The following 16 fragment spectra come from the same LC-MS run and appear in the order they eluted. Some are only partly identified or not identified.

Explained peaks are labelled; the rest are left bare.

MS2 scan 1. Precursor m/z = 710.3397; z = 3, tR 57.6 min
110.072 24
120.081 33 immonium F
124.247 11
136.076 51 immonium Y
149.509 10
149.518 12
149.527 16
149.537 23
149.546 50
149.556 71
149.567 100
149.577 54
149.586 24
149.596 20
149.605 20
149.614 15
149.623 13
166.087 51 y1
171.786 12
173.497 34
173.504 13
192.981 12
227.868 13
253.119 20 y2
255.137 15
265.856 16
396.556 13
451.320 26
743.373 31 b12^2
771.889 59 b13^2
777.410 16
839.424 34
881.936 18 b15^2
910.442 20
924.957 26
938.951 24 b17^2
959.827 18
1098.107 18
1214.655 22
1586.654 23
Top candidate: [TMTpro]-SNSGPYR[Dimethyl]GGYGGGYGGGSF, probability 30%; or none of these, probability 70%

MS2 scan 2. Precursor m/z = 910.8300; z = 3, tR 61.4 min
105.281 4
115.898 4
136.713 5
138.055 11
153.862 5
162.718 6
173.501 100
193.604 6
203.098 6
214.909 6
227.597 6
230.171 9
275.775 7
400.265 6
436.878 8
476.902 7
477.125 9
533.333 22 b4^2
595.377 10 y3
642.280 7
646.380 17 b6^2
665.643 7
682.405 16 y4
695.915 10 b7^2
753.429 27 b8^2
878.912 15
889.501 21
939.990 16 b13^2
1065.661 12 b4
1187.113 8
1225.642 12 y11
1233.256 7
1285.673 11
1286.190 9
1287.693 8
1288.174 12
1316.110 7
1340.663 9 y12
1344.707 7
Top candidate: [TMTpro]-AK[TMTpro]QEPEVN[Deamidated]GGSGDAVSSGK[TMTpro], probability 90%
Source protein: Nuclear autoantigenic sperm protein (Nasp, Q99MD9); Residues: 721-739

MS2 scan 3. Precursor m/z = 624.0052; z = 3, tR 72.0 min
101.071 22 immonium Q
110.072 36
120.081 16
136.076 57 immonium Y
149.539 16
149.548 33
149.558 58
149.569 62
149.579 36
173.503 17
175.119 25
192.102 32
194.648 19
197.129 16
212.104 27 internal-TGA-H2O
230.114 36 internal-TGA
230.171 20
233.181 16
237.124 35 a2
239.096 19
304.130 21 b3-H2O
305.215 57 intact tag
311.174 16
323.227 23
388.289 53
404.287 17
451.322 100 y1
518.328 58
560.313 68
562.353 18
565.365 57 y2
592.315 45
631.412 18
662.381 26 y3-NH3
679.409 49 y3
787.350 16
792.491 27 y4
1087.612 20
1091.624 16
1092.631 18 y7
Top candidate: YTGASLQGATQLNNK[TMTpro], probability 90%
Source protein: Histone deacetylase 3 (Hdac3, O88895); Residues: 107-121

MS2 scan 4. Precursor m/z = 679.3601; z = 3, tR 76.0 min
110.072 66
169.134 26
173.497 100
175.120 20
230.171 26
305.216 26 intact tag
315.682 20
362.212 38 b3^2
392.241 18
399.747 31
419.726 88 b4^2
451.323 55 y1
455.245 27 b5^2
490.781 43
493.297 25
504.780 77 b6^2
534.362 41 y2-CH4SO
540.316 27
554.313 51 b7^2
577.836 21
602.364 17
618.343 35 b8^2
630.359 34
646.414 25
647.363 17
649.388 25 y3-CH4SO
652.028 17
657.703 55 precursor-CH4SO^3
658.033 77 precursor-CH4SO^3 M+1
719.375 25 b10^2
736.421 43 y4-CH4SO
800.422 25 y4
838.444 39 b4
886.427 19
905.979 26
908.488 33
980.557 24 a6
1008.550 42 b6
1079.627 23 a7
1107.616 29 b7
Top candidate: [TMTpro]-RFDDAVVQSDM[Oxidation]K[TMTpro] isolated at M+1, probability 90%
Source protein: Heat shock cognate 71 kDa protein (Hspa8, P63017); Residues: 77-88

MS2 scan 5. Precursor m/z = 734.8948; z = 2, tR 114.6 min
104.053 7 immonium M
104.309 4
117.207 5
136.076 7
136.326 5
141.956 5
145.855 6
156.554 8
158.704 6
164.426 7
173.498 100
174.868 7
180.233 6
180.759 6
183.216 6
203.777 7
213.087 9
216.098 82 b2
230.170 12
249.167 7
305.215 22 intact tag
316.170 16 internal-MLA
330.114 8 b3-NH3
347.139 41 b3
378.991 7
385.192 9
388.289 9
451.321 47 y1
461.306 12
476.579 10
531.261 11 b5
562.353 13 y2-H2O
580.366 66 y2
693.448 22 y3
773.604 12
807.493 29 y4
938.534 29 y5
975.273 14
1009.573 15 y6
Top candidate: SQMLAMNIEK[TMTpro], probability 99%
Source protein: Eukaryotic translation initiation factor 3 subunit E (Eif3e, P60229); Residues: 415-424

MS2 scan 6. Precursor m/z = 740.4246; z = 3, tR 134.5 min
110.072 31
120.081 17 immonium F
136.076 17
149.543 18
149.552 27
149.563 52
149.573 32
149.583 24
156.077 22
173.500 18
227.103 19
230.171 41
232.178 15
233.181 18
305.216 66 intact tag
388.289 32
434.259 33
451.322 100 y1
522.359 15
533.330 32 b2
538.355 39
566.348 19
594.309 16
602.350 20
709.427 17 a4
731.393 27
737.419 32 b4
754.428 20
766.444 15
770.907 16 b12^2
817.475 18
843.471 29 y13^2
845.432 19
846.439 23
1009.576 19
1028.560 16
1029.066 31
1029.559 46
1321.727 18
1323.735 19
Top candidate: [TMTpro]-LDGFPPGRPSPDNLK[TMTpro] isolated at M+1, probability 45%; or none of these, probability 55%

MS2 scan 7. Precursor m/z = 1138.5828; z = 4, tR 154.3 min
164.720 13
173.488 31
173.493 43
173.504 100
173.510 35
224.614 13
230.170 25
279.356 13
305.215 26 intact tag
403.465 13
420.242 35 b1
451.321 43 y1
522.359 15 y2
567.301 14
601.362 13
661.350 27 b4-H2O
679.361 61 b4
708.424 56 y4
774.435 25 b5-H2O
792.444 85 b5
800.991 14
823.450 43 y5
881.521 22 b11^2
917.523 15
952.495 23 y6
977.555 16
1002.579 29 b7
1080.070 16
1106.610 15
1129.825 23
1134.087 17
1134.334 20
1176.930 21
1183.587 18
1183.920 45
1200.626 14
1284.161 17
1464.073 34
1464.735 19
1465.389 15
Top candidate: [TMTpro]-DASTIPIPETK[TMTpro]PEDVK[TMTpro]DEC[Carbamidomethyl]NMENAEN[Deamidated]GEAK[TMTpro] isolated at M+2, probability 90%
Source protein: High mobility group nucleosome-binding domain-containing protein 5 (Hmgn5, Q9JL35); Residues: 54-83

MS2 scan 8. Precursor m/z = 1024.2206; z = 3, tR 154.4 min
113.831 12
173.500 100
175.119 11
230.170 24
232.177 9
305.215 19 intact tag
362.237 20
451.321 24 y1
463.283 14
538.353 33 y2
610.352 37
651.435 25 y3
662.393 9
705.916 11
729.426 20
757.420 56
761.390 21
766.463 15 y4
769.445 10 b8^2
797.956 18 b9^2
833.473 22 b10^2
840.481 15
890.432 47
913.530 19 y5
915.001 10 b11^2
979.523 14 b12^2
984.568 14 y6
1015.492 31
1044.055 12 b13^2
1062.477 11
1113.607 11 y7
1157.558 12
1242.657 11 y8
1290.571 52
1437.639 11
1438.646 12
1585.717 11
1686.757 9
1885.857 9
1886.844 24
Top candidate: [TMTpro]-K[TMTpro]QTIENSQGAYQ[Deamidated]EAFDISK[TMTpro], probability 99%
Source protein: 14-3-3 protein theta (Ywhaq, P68254); Residues: 139-157

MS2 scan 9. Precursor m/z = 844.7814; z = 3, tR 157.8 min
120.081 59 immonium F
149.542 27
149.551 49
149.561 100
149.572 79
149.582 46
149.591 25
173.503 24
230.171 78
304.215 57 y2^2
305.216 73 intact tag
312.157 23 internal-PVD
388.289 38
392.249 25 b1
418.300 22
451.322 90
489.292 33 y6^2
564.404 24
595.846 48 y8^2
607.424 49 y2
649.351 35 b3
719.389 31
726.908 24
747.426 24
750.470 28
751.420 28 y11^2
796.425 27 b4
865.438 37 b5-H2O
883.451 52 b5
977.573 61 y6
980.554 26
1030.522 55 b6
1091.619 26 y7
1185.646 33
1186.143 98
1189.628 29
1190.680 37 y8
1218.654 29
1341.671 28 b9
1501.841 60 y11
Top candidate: [TMTpro]-SQEFSFPVDVNPASDK[TMTpro]R isolated at M+1, probability 99%
Source protein: Ankyrin repeat and KH domain containing 1 (Ankhd1, E9PUR0); Residues: 1612-1628

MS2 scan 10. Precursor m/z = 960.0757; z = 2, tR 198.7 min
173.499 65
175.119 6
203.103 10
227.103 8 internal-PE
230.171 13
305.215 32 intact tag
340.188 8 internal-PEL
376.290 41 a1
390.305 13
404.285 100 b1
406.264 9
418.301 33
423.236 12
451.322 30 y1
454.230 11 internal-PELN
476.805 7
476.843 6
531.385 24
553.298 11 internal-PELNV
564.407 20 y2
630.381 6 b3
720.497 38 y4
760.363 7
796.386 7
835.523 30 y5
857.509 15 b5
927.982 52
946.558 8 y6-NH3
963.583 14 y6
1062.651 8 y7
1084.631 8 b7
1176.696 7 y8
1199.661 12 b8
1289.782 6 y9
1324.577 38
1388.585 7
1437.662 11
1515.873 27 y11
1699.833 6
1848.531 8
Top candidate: [TMTpro]-VPELNVQN[Deamidated]GVLK[TMTpro], probability 99%
Source protein: Splicing factor 3B subunit 1 (Sf3b1, Q99NB9); Residues: 1138-1149

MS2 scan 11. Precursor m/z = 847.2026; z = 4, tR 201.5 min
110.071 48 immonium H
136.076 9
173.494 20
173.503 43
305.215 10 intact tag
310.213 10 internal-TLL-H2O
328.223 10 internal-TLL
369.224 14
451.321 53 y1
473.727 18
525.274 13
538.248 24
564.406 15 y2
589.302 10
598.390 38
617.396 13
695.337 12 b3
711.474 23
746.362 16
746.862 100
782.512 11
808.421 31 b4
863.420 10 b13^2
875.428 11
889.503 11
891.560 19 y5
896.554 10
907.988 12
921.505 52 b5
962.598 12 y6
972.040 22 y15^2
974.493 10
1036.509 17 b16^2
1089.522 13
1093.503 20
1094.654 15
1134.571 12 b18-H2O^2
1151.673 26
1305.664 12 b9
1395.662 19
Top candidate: [TMTpro]-EC[Carbamidomethyl]TLLPDTAHPDAAFQLTHAAQQLK[TMTpro] isolated at M+1, probability 90%
Source protein: Integrator complex subunit 14 (Ints14, Q8R3P6); Residues: 463-487

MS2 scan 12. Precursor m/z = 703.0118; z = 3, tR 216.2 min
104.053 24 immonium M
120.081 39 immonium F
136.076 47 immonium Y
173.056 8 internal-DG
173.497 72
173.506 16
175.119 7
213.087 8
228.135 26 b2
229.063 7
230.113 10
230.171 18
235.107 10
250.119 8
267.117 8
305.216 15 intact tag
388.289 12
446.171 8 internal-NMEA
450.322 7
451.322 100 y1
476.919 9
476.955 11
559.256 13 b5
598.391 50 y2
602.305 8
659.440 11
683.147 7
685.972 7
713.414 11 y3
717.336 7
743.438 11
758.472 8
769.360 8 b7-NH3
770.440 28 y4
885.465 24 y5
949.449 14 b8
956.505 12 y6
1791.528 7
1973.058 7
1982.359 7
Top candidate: LNMEAINYMAADGDFK[TMTpro], probability 99%
Source protein: Galectin-1 (Lgals1, P16045); Residues: 113-128

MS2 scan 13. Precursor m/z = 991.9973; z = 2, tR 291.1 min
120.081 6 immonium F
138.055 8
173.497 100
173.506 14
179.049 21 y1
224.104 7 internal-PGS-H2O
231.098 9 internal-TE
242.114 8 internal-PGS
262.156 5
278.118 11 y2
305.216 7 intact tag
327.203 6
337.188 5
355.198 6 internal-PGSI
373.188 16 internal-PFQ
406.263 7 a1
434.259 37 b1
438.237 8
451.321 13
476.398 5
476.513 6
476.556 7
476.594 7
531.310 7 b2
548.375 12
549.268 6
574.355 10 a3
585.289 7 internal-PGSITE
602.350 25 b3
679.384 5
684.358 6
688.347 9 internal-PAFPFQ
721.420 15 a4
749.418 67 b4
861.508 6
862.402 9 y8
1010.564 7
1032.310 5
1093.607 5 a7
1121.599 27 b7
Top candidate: [TMTpro]-EPAFPFQPGSITEVC[Carbamidomethyl], probability 99%
Source protein: Galectin-1 (Lgals1, P16045); Residues: 75-89

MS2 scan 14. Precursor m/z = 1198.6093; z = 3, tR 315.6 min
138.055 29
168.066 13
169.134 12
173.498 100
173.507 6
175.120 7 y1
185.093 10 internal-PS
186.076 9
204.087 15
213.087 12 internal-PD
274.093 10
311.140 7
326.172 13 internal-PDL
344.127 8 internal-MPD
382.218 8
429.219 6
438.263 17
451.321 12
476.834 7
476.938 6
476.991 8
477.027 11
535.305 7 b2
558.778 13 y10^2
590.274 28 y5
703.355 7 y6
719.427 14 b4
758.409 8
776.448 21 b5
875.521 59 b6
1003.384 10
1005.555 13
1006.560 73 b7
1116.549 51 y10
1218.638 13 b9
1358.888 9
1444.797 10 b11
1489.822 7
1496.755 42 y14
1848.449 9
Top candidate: [TMTpro]-ETIAGVMPDLLSSDLSYPSPVPTSQLPSAC[Carbamidomethyl]R isolated at M+1, probability 90%
Source protein: Midasin (Mdn1, A2ANY6); Residues: 4332-4362

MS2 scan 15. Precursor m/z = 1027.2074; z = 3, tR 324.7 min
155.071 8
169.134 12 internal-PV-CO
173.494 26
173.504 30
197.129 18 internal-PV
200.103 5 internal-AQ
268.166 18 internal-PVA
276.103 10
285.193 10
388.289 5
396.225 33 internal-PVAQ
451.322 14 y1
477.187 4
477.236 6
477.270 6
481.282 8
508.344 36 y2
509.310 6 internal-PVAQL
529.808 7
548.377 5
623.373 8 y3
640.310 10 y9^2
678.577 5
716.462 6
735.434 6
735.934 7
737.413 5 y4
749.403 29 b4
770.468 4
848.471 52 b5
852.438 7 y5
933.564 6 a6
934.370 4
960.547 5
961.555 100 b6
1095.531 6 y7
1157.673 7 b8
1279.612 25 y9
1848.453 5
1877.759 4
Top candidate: [TMTpro]-ESLDVIPVAQLLSMPSDQDNN[Deamidated]GK[TMTpro], probability 99%
Source protein: Osteopontin (Spp1, P10923); Residues: 185-207

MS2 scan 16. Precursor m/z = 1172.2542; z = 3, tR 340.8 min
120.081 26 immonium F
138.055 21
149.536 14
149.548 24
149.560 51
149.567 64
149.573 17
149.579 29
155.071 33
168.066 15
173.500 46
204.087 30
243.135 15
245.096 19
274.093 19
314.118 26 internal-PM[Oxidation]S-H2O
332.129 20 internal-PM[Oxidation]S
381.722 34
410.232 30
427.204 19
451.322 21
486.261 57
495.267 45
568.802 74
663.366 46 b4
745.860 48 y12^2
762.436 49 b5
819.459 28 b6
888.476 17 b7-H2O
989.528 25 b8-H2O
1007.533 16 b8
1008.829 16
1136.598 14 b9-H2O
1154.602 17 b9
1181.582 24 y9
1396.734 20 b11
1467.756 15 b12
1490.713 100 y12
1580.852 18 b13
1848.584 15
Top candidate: [TMTpro]-GTEAVGSTFLEAIPM[Oxidation]SLPPDVEFNRPFLC[Carbamidomethyl], probability 85%; or none of these, probability 15%
Source protein: Alpha-1-antiproteinase (SERPINA1, P34955); Residues: 366-394

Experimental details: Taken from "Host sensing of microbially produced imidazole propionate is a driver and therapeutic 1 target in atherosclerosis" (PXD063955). The biological material was derived from Mus musculus. The sample was digested using trypsin. Fragmentation by HCD; spectra measured on Orbitrap Fusion.